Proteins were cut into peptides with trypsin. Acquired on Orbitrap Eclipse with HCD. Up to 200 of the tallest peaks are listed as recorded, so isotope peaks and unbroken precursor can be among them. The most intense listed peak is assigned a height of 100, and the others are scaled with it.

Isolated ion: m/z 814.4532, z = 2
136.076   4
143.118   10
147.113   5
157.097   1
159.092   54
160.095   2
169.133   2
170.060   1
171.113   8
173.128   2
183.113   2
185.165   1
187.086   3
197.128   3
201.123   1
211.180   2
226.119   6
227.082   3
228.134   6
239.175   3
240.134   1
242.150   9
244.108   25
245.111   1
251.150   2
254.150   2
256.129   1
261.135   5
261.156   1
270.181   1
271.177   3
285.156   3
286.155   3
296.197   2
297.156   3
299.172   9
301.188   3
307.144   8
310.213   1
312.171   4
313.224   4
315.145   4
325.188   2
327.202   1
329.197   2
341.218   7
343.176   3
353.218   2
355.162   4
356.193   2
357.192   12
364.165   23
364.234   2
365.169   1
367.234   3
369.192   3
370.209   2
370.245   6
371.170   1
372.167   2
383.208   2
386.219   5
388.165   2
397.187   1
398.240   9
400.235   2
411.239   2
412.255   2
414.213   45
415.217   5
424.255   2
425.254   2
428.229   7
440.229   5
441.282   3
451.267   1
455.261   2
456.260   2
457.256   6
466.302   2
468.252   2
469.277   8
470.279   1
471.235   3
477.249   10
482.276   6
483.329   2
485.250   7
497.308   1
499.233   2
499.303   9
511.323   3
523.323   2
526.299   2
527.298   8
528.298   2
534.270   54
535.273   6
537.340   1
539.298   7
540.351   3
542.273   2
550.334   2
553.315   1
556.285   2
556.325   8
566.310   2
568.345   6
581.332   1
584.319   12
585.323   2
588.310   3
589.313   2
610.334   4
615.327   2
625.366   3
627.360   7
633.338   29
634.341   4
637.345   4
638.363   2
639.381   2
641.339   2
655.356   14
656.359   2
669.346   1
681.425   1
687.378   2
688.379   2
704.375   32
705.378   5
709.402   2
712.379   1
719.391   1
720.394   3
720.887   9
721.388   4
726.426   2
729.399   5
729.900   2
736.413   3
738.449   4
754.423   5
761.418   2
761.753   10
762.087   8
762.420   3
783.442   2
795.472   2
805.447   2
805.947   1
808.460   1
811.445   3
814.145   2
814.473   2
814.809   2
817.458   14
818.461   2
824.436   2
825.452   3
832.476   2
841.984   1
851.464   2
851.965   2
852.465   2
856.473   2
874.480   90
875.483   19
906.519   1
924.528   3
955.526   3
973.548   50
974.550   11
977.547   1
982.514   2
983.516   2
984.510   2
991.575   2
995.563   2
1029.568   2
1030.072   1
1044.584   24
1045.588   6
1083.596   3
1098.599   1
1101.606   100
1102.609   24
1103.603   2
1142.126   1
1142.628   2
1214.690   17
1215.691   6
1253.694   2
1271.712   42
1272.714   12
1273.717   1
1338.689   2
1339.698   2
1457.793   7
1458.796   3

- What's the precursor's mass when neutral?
  (m/z − 1.00728) × 2 = 1626.892 Da.

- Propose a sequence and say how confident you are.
  AVWGLGAVGLAVGLGC[Carbamidomethyl]K (prob. 0.99)

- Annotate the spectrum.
  143.118 = a2; 147.113 = y1; 157.097 = VG internal; 159.092 = immonium W; 160.095 = immonium W 13C; 171.113 = b2; 228.134 = GLG internal; 242.150 = LGA internal; 244.108 = WG internal; 245.111 = WG internal 13C; 270.181 = VGL internal; 285.156 = GAVG internal; 286.155 = VW internal; 299.172 = GLGA internal; 307.144 = y2; 327.202 = VGLG internal; 329.197 = a3; 341.218 = LGAV internal; 343.176 = VWG internal; 357.192 = b3; 364.165 = y3; 365.169 = y3 13C; 386.219 = a4; 388.165 = GLGC[Carbamidomethyl] internal; 414.213 = b4; 415.217 = b4 13C; 456.260 = VWGL internal; 477.249 = y4; 499.303 = a5; 527.298 = b5; 528.298 = b5 13C; 534.270 = y5; 535.273 = y5 13C; 556.325 = a6; 566.310 = b6-H2O; 584.319 = b6; 585.323 = b6 13C; 627.360 = a7; 633.338 = y6; 634.341 = y6 13C; 637.345 = b7-H2O; 655.356 = b7; 656.359 = b7 13C; 704.375 = y7; 705.378 = y7 13C; 720.887 = y15-NH3 2+; 721.388 = y15-NH3 2+ 13C; 726.426 = a8; 729.399 = y15 2+; 729.900 = y15 2+ 13C; 736.413 = b8-H2O; 754.423 = b8; 805.447 = prec-H2O 2+; 805.947 = prec-H2O 2+ 13C; 811.445 = b9; 817.458 = y8; 818.461 = y8 13C; 874.480 = y9; 875.483 = y9 13C; 906.519 = b10-H2O; 924.528 = b10; 973.548 = y10; 974.550 = y10 13C; 977.547 = b11-H2O; 995.563 = b11; 1044.584 = y11; 1045.588 = y11 13C; 1101.606 = y12; 1102.609 = y12 13C; 1103.603 = y12 13C2; 1214.690 = y13; 1215.691 = y13 13C; 1271.712 = y14; 1272.714 = y14 13C; 1273.717 = y14 13C2; 1457.793 = y15; 1458.796 = y15 13C

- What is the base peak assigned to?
  The peak at m/z 1101.606 is assigned to y12, which represents the last 12 residues (GAVGLAVGLGCK), charge 1+.

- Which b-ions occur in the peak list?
  b2, b3, b4, b5, b6, b7, b8, b9, b10 and b11.